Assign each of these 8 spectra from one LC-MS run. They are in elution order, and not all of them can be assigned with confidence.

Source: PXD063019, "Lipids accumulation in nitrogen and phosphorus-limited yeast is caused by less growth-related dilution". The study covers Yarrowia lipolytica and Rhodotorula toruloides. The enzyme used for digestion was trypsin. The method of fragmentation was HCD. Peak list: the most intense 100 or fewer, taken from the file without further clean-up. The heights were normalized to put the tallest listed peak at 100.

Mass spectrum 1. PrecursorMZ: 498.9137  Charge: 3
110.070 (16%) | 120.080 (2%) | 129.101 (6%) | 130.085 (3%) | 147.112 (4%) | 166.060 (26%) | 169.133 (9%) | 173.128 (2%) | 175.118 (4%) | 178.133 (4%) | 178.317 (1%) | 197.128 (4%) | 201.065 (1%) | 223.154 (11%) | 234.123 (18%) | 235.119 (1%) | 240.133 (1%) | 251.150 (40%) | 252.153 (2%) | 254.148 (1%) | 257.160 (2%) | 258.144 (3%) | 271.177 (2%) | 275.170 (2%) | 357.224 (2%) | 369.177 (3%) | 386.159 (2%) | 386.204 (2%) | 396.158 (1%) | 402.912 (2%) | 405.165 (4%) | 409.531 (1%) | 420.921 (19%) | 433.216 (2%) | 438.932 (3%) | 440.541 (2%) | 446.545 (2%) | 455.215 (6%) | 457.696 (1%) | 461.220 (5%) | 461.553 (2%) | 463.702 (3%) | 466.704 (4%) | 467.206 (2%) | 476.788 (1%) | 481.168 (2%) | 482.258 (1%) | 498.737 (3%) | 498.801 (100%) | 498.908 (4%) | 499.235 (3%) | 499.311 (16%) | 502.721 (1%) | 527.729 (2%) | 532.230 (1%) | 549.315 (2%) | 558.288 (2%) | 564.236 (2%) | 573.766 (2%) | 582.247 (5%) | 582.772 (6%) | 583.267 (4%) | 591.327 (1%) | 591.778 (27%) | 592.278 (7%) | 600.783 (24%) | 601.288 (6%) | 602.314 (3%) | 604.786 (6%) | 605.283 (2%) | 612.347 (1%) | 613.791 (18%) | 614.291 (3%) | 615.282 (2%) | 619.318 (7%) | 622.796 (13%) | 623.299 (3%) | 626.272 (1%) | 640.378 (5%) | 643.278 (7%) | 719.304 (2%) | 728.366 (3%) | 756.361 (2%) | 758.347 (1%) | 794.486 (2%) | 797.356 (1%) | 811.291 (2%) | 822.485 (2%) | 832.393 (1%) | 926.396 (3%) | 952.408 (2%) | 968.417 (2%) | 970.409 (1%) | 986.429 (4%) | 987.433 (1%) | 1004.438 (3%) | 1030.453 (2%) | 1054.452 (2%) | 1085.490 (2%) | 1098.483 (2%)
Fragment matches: 147.112 y1+ | 275.170 y2+ | 602.314 y5+ | 622.796 y11++ | 461.220 y12+++ | 251.150 b2+ | 643.278 b6+ | 756.361 b7+ | 129.101 y1-H2O+ | 130.085 y1-NH3+ | 257.160 y2-H2O+ | 258.144 y2-NH3+ | 386.204 y3-H2O+ | 1030.453 y9-H2O+ | 613.791 y11-H2O++ | 223.154 a2+ | 615.282 a6+ | 728.366 a7+ | 254.148 int PVG | 110.070 immonium H | 252.153 b2+ isotope | 461.553 y12+++ isotope | 614.291 y11-H2O++ isotope | 623.299 y11++ isotope
Likeliest peptide: IHPVGDLHPTEQK with an aluminium ion in place of three protons (+23.958 Da) (unlocalised) [90%]

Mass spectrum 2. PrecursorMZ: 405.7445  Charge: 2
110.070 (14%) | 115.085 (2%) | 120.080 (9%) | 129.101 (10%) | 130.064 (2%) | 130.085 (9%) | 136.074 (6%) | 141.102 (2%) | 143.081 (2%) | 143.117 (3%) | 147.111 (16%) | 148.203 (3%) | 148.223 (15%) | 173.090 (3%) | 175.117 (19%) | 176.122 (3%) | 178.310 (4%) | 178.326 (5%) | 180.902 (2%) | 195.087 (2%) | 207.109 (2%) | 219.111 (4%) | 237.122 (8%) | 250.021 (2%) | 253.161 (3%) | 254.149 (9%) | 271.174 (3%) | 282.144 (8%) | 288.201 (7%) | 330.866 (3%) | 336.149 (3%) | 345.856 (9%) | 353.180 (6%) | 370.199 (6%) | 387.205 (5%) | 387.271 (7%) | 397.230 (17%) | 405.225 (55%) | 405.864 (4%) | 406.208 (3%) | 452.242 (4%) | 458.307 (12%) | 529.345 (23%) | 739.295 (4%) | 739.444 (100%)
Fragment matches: 175.117 y1+ | 288.201 y2+ | 387.271 y3+ | 458.307 y4+ | 529.345 y5+ | 739.444 y7+ | 282.144 b3+ | 353.180 b4+ | 271.174 y2-NH3+ | 254.149 a3+ | 397.230 prec-NH3++ | 115.085 int AA-CO | 143.081 int AA | 176.122 y1+ isotope
Likeliest peptide: AQ[Ammonia-loss]VAAVLR [70%] or none of these [30%]

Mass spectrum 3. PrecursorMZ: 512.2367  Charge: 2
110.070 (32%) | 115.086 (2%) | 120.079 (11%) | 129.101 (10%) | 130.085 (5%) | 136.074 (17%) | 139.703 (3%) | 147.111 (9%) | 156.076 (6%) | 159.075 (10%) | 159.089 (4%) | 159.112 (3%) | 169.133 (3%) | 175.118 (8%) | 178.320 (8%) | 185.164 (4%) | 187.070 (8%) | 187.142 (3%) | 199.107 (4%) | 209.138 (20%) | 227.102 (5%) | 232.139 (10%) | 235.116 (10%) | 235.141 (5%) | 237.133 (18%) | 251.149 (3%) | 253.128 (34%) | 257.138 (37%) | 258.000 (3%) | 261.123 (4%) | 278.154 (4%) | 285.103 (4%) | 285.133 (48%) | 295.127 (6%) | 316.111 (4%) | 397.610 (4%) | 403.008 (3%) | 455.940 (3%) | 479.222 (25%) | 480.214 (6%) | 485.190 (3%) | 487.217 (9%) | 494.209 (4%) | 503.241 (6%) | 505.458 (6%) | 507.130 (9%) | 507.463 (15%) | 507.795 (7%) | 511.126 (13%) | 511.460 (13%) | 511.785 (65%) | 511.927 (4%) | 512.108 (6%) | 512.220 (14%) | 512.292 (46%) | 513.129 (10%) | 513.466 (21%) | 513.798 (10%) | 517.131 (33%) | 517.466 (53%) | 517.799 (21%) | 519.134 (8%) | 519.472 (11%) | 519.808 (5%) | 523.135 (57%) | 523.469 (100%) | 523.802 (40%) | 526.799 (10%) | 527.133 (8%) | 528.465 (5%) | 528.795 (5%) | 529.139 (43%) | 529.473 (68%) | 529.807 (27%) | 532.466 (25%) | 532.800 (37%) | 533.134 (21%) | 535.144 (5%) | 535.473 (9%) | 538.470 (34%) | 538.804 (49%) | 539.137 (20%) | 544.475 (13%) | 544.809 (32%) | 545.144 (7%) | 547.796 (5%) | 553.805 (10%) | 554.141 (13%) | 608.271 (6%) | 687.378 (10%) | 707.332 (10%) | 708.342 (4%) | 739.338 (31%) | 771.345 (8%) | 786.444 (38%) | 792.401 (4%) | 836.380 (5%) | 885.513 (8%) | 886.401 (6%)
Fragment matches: 156.076 y1+ | 253.128 y2+ | 479.222 y4+ | 739.338 y6+ | 886.401 y7+ | 285.133 b2+ | 771.345 b6+ | 235.116 y2-H2O+ | 257.138 a2+ | 110.070 immonium H | 120.079 immonium F | 136.074 immonium Y
Likeliest peptide: HFPYPEPH [50%] or none of these [50%]

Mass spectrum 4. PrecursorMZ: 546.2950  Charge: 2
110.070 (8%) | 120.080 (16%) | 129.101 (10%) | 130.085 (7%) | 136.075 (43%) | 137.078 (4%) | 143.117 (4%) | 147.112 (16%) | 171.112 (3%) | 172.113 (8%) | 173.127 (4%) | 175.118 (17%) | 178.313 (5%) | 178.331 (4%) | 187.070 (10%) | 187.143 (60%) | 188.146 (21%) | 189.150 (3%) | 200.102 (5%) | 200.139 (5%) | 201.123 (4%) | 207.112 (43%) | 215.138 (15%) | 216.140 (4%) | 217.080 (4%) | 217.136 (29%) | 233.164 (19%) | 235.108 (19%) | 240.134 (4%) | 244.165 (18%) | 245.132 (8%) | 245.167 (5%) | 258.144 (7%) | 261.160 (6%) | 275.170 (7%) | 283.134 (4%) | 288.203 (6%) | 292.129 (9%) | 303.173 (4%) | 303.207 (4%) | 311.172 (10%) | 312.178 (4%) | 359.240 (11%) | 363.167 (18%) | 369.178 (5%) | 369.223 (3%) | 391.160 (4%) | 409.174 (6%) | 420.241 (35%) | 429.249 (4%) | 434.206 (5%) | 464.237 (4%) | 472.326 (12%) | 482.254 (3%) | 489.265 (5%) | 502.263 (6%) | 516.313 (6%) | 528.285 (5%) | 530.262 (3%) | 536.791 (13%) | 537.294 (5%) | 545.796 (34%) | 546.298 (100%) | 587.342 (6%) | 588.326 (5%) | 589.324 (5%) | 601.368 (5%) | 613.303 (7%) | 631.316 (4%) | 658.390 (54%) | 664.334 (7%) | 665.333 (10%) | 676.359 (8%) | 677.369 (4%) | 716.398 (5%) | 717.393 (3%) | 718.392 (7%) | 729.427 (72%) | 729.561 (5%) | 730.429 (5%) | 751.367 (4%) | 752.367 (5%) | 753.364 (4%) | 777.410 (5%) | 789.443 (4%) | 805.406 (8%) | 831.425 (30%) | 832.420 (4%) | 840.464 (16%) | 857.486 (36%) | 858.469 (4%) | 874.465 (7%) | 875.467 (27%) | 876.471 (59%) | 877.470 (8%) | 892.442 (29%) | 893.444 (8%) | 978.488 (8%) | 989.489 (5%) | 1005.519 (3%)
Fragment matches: 175.118 y1+ | 288.203 y2+ | 359.240 y3+ | 472.326 y4+ | 601.368 y5+ | 658.390 y6+ | 729.427 y7+ | 857.486 y8+ | 429.249 y8++ | 235.108 b2+ | 363.167 b3+ | 434.206 b4+ | 840.464 y8-NH3+ | 420.241 y8-H2O++ | 502.263 y9-NH3++ | 207.112 a2+ | 546.298 prec++ | 136.075 immonium Y | 137.078 immonium Y isotope | 730.429 y7+ isotope
Likeliest peptide: AYQAGEIALR [99%]
Molecular formula: C48H78N14O15; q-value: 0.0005; Specificity: one end was not made by the enzyme

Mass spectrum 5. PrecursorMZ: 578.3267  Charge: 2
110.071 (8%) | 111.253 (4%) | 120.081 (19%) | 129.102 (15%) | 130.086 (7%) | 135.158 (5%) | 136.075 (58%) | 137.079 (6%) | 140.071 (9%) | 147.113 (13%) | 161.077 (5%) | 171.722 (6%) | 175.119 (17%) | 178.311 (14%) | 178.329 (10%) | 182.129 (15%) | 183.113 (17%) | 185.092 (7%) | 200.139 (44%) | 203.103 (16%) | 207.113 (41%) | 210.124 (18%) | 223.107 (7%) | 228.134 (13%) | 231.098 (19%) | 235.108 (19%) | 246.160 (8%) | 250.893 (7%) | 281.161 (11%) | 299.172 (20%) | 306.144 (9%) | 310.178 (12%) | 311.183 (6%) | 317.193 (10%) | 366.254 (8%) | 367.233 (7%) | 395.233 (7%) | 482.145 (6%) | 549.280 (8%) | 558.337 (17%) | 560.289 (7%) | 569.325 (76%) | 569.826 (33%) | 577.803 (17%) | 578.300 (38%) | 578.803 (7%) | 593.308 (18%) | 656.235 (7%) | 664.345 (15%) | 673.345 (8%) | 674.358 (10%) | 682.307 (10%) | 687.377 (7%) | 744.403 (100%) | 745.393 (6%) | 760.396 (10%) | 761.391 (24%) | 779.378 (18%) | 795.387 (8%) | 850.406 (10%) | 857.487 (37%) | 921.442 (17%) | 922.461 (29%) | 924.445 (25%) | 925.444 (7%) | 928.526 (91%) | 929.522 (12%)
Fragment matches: 175.119 y1+ | 246.160 y2+ | 317.193 y3+ | 558.337 y5+ | 687.377 y6+ | 744.403 y7+ | 857.487 y8+ | 928.526 y9+ | 228.134 b2+ | 299.172 b3+ | 210.124 b2-H2O+ | 281.161 b3-H2O+ | 395.233 b4-NH3+ | 200.139 a2+ | 569.325 prec-H2O++ | 569.826 prec-H2O++ isotope | 929.522 y9+ isotope
Likeliest peptide: QVALGEQLAAR [99%]
Molecular formula: C49H86N16O16; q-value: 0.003; Specificity: one end was not made by the enzyme

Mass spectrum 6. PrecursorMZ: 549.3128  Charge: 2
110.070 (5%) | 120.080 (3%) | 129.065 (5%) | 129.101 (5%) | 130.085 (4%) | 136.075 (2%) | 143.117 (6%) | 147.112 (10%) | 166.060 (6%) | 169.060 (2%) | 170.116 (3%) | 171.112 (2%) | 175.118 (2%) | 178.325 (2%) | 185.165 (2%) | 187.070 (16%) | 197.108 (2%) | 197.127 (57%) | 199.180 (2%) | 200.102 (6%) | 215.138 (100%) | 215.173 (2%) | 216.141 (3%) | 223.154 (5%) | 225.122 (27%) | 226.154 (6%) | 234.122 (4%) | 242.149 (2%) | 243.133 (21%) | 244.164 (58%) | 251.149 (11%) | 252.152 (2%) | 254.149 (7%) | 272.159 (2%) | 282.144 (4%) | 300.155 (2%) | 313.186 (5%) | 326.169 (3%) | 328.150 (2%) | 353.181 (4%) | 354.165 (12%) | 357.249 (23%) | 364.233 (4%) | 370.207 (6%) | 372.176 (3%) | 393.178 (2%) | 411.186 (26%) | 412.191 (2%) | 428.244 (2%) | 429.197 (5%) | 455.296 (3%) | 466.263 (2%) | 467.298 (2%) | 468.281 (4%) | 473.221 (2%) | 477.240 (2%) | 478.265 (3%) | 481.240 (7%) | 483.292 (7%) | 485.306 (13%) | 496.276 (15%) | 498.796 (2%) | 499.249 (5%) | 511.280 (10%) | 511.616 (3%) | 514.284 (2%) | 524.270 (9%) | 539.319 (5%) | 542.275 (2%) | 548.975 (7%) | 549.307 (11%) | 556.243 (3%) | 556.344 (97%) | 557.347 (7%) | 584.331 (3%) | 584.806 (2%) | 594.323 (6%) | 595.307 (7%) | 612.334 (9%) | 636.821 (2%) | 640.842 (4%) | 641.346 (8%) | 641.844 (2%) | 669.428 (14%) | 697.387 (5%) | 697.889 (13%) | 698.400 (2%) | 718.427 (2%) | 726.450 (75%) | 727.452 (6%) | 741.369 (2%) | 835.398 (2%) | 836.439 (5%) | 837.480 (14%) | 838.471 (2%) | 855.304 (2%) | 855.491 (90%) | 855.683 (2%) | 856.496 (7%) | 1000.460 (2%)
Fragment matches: 147.112 y1+ | 244.164 y2+ | 357.249 y3+ | 485.306 y4+ | 556.344 y5+ | 669.428 y6+ | 726.450 y7+ | 855.491 y8+ | 428.244 y8++ | 243.133 b2+ | 372.176 b3+ | 429.197 b4+ | 542.275 b5+ | 741.369 b7+ | 129.101 y1-H2O+ | 130.085 y1-NH3+ | 226.154 y2-H2O+ | 467.298 y4-H2O+ | 468.281 y4-NH3+ | 539.319 y5-NH3+ | 837.480 y8-H2O+ | 838.471 y8-NH3+ | 225.122 b2-H2O+ | 354.165 b3-H2O+ | 411.186 b4-H2O+ | 524.270 b5-H2O+ | 595.307 b6-H2O+ | 836.439 b8-H2O+ | 215.138 a2+ | 514.284 a5+ | 143.117 int GI-CO | 169.060 int EG-H2O | 171.112 int GI | 187.070 int EG | 200.102 int AQ | 242.149 int QL | 282.144 int IEG-H2O | 300.155 int IEG | 313.186 int IAQ | 370.207 int GIAQ | 216.141 a2+ isotope | 412.191 b4-H2O+ isotope | 557.347 y5+ isotope | 727.452 y7+ isotope | 856.496 y8+ isotope
Likeliest peptide: EIEGIAQLPK [99%]
Molecular formula: C49H84N12O16; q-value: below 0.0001; Specificity: one end was not made by the enzyme

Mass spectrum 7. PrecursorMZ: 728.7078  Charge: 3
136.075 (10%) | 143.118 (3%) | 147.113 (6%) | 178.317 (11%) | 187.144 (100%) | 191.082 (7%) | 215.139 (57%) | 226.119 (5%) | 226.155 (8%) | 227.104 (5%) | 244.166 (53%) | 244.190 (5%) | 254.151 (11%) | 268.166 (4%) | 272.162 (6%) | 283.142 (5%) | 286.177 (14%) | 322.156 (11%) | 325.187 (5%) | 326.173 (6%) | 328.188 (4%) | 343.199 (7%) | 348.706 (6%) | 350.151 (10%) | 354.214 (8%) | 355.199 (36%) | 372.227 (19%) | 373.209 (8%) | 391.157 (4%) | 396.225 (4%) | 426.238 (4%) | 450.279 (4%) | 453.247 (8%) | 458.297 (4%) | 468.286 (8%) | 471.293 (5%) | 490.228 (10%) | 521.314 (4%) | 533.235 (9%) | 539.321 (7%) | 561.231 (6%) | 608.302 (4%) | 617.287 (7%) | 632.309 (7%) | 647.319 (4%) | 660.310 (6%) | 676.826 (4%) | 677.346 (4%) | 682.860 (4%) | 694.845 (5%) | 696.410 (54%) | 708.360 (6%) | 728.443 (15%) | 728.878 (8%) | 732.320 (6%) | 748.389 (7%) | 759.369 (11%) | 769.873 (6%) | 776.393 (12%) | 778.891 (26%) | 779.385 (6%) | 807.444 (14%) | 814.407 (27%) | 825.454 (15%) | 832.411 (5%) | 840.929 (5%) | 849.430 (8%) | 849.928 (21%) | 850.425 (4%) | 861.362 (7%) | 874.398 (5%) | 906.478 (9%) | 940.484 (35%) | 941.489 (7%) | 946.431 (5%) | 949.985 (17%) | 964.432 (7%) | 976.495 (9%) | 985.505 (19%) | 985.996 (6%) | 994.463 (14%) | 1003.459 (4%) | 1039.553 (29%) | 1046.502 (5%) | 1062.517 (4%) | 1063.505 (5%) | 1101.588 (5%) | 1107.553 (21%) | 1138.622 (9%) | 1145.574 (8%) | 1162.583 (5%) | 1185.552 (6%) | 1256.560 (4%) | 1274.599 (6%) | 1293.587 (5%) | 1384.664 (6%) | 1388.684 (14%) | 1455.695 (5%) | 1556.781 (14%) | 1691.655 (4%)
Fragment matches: 147.113 y1+ | 244.166 y2+ | 372.227 y3+ | 471.293 y4+ | 696.410 y6+ | 348.706 y6++ | 825.454 y7+ | 940.484 y8+ | 1039.553 y9+ | 1138.622 y10+ | 1388.684 y12+ | 694.845 y12++ | 1556.781 y14+ | 778.891 y14++ | 814.407 y15++ | 849.928 y16++ | 906.478 y17++ | 949.985 y18++ | 985.505 y19++ | 215.139 b2+ | 286.177 b3+ | 373.209 b4+ | 1046.502 b11+ | 1145.574 b12+ | 226.155 y2-H2O+ | 354.214 y3-H2O+ | 807.444 y7-H2O+ | 1274.599 y11-NH3+ | 769.873 y14-H2O++ | 840.929 y16-H2O++ | 976.495 y19-H2O++ | 268.166 b3-H2O+ | 355.199 b4-H2O+ | 468.286 b5-H2O+ | 539.321 b6-H2O+ | 187.144 a2+ | 226.119 int PQ | 227.104 int EP | 254.151 int LAS-H2O | 272.162 int LAS | 325.187 int PQV | 343.199 int ASIA | 453.247 int PQVQ | 850.425 y16++ isotope | 941.489 y8+ isotope
Likeliest peptide: TLASIAAPAPEVVDEPQVQPK with an aluminium ion in place of three protons (+23.958 Da) (unlocalised) [90%]

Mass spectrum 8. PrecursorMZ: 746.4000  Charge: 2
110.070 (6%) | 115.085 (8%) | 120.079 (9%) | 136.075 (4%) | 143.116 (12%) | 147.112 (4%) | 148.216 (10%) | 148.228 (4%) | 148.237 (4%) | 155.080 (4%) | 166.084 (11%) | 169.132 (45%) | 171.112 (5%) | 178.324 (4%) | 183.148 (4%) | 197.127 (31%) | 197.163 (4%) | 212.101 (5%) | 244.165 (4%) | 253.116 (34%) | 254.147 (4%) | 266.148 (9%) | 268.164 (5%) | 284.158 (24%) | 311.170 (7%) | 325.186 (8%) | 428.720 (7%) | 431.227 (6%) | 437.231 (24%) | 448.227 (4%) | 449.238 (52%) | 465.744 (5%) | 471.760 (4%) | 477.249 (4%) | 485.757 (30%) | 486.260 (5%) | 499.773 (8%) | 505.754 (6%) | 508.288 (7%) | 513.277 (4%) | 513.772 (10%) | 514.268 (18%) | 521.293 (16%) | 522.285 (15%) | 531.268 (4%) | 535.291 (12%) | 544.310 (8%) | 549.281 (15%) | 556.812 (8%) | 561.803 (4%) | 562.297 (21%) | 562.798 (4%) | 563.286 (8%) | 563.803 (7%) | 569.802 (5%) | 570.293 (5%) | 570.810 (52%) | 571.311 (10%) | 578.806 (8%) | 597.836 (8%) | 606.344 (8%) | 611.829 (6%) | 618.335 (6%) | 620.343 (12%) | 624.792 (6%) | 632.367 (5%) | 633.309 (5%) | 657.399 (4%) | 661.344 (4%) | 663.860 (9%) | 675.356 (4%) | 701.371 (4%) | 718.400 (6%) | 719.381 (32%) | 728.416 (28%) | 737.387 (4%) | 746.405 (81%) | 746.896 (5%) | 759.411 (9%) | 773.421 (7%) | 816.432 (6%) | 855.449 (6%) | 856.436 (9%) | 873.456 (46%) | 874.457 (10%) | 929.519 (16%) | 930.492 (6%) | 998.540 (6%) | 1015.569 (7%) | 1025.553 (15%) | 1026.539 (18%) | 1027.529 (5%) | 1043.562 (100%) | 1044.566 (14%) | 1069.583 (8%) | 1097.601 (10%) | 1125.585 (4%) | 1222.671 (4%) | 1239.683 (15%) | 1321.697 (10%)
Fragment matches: 166.084 y1+ | 253.116 y2+ | 449.238 y4+ | 563.286 y5+ | 773.421 y7+ | 1321.697 y12+ | 661.344 y12++ | 171.112 b2+ | 268.164 b3+ | 618.335 b6+ | 719.381 b7+ | 816.432 b8+ | 929.519 b9+ | 1043.562 b10+ | 522.285 b10++ | 570.810 b11++ | 1239.683 b12+ | 620.343 b12++ | 663.860 b13++ | 431.227 y4-H2O+ | 701.371 b7-H2O+ | 1025.553 b10-H2O+ | 1026.539 b10-NH3+ | 513.277 b10-H2O++ | 513.772 b10-NH3++ | 561.803 b11-H2O++ | 562.297 b11-NH3++ | 1222.671 b12-NH3+ | 611.829 b12-NH3++ | 143.116 a2+ | 1015.569 a10+ | 737.387 prec-H2O++ | 169.132 int PV-CO | 197.127 int PV | 212.101 int NP | 266.148 int PVS-H2O | 284.158 int PVS | 311.170 int PVN | 325.186 int PLN | 448.227 int PVNH | 110.070 immonium H | 120.079 immonium F | 562.798 b11-NH3++ isotope | 571.311 b11++ isotope | 1044.566 b10+ isotope
Likeliest peptide: GLPVNHTPLNPVSF [99%]
Molecular formula: C69H106N18O19; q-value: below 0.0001; Specificity: one end was not made by the enzyme